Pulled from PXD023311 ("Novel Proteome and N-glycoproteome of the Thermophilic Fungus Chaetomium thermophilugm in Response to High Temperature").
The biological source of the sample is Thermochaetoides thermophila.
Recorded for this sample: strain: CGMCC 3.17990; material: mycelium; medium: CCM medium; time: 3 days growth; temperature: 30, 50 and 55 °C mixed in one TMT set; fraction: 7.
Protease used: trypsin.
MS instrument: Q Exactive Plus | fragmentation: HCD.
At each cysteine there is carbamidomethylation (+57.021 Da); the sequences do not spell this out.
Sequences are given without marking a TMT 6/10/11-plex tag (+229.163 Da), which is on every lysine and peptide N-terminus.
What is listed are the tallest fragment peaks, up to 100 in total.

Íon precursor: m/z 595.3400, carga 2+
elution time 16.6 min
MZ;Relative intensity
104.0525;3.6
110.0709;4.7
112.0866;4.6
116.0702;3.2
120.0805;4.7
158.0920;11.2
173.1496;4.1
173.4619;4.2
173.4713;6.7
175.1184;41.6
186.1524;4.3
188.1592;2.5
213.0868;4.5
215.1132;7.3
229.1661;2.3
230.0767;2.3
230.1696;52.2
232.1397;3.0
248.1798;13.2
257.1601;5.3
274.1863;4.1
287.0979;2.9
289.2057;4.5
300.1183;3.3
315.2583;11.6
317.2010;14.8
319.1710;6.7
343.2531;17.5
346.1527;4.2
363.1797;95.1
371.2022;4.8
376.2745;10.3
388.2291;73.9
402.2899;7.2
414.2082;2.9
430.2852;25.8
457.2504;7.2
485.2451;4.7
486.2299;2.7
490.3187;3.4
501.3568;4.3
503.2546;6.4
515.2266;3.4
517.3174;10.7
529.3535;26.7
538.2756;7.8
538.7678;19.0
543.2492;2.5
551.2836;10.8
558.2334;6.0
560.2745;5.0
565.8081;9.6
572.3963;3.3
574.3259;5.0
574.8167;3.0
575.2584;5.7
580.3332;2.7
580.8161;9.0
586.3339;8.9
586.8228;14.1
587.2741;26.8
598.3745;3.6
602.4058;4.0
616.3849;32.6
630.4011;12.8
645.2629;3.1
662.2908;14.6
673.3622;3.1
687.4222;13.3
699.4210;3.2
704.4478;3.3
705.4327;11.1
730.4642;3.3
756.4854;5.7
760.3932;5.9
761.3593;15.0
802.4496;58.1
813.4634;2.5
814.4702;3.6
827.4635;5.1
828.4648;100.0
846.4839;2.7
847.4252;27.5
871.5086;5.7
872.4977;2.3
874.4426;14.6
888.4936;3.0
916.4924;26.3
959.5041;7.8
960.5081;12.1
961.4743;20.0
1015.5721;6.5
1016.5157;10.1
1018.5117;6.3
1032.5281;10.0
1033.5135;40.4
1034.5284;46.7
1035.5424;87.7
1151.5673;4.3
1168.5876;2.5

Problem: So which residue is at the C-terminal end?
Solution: Arginine, R.

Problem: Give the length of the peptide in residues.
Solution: Its length is 9 residues.

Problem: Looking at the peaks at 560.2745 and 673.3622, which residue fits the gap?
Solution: The gap comes to 113.0877. The residue that fits is leucine or isoleucine (L/I), residue mass 113.0841.

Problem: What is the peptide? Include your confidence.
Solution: LSSLGN(deam)NVR
Probability: 99%

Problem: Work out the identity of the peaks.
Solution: immonium R-NH3 = 112.0866, y_1-NH3 = 158.0920, y_1 = 175.1184, whole tag = 230.1696, y_2-NH3 = 257.1601, y_2 = 274.1863, internal-GN(deam)N = 287.0979, a_1 = 315.2583, b_1 = 343.2531, y_3-NH3 = 371.2022, y_3 = 388.2291, a_2 = 402.2899, b_2 = 430.2852, y_4-H2O = 485.2451, y_4-NH3 = 486.2299, y_4 = 503.2546, b_3 = 517.3174, y_5-NH3 = 543.2492, y_5 = 560.2745, prec-H2O 2+ = 586.3339, prec-NH3 2+ = 586.8228, a_4 = 602.4058, b_4 = 630.4011, y_6 = 673.3622, b_5 = 687.4222, y_7 = 760.3932, b_6 = 802.4496, y_8 = 847.4252, a_7 = 888.4936, b_7 = 916.4924

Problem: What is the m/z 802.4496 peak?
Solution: Ion: b_6. m/z: 802.4496. Corresponds to the first 6 residues (LSSLGN), charge 1+.

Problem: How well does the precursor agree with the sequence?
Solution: Since the calculated m/z is 595.3405, the error works out to -0.9 ppm.